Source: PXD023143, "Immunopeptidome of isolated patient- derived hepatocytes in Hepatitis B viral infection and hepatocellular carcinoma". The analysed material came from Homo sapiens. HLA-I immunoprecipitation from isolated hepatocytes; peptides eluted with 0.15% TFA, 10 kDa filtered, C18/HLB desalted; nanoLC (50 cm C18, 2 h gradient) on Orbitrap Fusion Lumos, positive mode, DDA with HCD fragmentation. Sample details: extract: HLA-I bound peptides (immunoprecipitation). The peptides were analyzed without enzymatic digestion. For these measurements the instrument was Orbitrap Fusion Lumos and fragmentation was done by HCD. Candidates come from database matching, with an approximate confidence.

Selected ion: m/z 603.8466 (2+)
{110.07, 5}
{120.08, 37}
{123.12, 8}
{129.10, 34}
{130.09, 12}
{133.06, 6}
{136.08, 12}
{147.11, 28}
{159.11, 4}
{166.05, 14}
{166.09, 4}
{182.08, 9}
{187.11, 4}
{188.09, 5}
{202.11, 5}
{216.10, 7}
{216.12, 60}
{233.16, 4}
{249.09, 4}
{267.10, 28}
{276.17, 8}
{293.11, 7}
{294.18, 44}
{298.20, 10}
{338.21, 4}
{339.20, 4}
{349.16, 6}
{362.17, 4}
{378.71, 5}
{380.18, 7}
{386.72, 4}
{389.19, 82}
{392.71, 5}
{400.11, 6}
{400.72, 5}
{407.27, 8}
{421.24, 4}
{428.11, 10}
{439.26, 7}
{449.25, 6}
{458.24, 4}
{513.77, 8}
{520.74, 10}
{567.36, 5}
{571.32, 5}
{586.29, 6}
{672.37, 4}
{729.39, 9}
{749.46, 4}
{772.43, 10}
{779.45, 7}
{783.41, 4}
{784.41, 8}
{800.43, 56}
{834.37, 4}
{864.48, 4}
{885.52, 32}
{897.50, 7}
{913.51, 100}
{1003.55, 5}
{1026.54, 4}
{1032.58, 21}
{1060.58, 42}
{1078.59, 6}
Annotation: y1+ (147.11) | y2+ (294.18) | y3+ (407.27) | y7+ (749.46) | y8+ (864.48) | b2+ (187.11) | b4+ (458.24) | b5+ (571.32) | b6+ (672.37) | b7+ (729.39) | b8+ (800.43) | b8++ (400.72) | b9+ (913.51) | b10+ (1060.58) | y1-H2O+ (129.10) | y1-NH3+ (130.09) | y2-H2O+ (276.17) | y9-NH3+ (1003.55) | a2+ (159.11) | a8+ (772.43) | a9+ (885.52) | a10+ (1032.58) | Imm-F (120.08)
Ranked matches:
* SVRDITGALFK | 99%
PTMs: none
Chemical formula: C54H91N15O16
Monoisotopic mass: 1205.6768 Da
Precursor mass error: +1.5 ppm
Matched intensity: 54%
Backbone bonds with an ion: 9 of 10
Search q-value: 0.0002
Protein match: Cytochrome P450 1A2 (CYP1A2, P05177)
Position in protein: 279-289
Measured neutral mass: 1205.679 Da
Residues the ladder does not order: S1-V2